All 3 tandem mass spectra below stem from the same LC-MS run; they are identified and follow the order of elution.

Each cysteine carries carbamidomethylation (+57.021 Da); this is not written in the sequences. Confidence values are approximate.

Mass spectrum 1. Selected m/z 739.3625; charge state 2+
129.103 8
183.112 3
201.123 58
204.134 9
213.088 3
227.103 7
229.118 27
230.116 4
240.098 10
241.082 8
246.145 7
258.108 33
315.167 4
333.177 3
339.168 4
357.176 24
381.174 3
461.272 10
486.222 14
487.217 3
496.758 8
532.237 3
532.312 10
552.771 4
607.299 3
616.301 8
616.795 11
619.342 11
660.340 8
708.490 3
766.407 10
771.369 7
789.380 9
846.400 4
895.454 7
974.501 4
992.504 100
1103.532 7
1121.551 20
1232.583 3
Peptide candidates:
1. DLQEPEFSAKKEG [0.98]
PTMs: none; Mass error: +0.5 ppm; Precursor neutral mass: 1476.710 Da
Fragment matches:
mz,ion
992.504,y9
201.123,a2
258.108,int(QE)
229.118,b2
357.176,b3
1121.551,y10
486.222,b4
616.795,y11-NH3^2
619.342,y6
532.312,y5
766.407,y7
461.272,y4
240.098,int(QE-H2O)
660.340,int(PEFSAK)
616.301,y11-H2O^2
496.758,y9^2
227.103,int(EP)
1103.532,y10-H2O
895.454,y8
315.167,y3-H2O
230.116,int(QE-CO)
974.501,y9-H2O
552.771,y10-NH3^2
339.168,b3-H2O
333.177,y3
532.237,int(PEFSA)
1232.583,y11-NH3

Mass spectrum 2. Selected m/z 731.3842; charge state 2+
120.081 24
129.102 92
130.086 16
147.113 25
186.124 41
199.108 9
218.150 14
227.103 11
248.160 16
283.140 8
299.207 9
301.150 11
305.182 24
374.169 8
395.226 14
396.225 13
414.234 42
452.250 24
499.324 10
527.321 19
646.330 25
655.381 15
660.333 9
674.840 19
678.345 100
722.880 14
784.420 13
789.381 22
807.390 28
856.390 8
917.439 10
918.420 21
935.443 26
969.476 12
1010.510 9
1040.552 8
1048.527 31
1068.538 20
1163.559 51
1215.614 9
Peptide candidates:
1. LGKDLQEPEFSAK [0.99]
PTMs: none; Mass error: +1.9 ppm; Precursor neutral mass: 1460.754 Da
Fragment matches:
mz,ion
678.345,y6
129.102,y1-H2O
1163.559,y10
414.234,b4
186.124,int(GK)
1048.527,y9
807.390,y7
935.443,y8
147.113,y1
646.330,y11^2
452.250,y4
120.081,imm(F)
305.182,y3
789.381,y7-H2O
918.420,y8-NH3
527.321,b5
674.840,y12^2
130.086,y1-NH3
655.381,b6
218.150,y2
784.420,b7
396.225,b4-H2O
227.103,int(EP)
301.150,int(GKD)
917.439,y8-H2O
499.324,a5
299.207,b3
660.333,y6-H2O
199.108,int(EP-CO)
1010.510,b9
374.169,int(PEF)

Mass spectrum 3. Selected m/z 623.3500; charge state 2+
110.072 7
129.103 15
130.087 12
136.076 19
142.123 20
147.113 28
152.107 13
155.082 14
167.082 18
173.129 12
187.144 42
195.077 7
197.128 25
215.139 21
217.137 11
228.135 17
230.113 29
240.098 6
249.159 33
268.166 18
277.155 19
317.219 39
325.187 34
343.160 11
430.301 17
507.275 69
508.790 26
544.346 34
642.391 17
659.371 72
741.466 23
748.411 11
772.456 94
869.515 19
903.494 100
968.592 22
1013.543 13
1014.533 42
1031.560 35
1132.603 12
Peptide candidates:
1. LTQMLDNLGLK [0.99]
PTMs: none; Mass error: +4.5 ppm; Precursor neutral mass: 1244.685 Da
Fragment matches:
mz,ion
903.494,y8
772.456,y7
659.371,y6
507.275,y9-H2O^2
1014.533,y9-NH3
187.144,a2
317.219,y3
1031.560,y9
325.187,b3-H2O
544.346,y5
230.113,int(TQ)
147.113,y1
197.128,b2-H2O
215.139,b2
430.301,y4
228.135,int(NL)
129.103,y1-H2O
1013.543,y9-H2O
1132.603,y10
130.087,y1-NH3
343.160,int(LDN)

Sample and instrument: Species sampled: Homo sapiens. Fragmented using HCD.